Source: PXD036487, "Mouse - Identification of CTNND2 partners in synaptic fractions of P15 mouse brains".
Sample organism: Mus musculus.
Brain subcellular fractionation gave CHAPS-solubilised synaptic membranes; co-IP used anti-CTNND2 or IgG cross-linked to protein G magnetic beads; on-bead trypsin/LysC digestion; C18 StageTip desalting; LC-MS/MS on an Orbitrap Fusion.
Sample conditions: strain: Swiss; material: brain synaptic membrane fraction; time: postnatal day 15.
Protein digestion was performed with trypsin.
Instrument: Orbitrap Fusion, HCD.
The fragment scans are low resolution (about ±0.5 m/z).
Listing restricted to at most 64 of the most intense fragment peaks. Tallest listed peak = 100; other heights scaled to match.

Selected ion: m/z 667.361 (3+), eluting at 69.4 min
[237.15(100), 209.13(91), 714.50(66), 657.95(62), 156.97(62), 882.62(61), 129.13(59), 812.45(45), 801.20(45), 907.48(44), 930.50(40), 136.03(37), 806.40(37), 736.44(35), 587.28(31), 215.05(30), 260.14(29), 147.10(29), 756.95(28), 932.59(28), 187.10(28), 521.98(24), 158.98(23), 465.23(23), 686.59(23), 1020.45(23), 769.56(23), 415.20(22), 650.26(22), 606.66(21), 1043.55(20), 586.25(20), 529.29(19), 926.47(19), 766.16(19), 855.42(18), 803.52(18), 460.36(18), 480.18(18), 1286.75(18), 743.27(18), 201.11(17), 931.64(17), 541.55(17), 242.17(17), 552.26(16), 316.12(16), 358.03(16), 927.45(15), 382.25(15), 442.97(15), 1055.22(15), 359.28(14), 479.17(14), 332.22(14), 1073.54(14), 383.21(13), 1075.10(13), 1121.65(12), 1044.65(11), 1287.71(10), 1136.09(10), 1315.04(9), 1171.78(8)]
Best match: HVYEGKDGAIEDIITVLK
Confidence in the match: firm
Theoretical neutral mass: 1999.0626 Da | Share of listed intensity explained: 54% | Cleavages seen: 11 of 17 | Protein: Formin-like 2 (Fmnl2, A2AQW2) | Organism: Mus musculus | Observed mass: 1999.061 Da
Fragment matches: 147.10 (y1); 260.14 (y2); 460.36 (y4); 686.59 (y6); 930.50 (y8); 1043.55 (y9); 1171.78 (y11); 1286.75 (y12); 736.44 (y14++); 801.20 (y15++); 882.62 (y16++); 237.15 (b2); 529.29 (b4); 415.20 (b7++); 479.17 (b9++); 657.95 (b12++); 129.13 (y1-H2O); 242.17 (y2-H2O); 382.25 (b3-H2O); 209.13 (a2); 586.25 (b5 or y11++); 714.50 (b13++ or b6); 812.45 (b15-H2O++ or b7-NH3); 136.03 (imm Y); 931.64 (y8 M+1); 1044.65 (y9 M+1); 1287.71 (y12 M+1)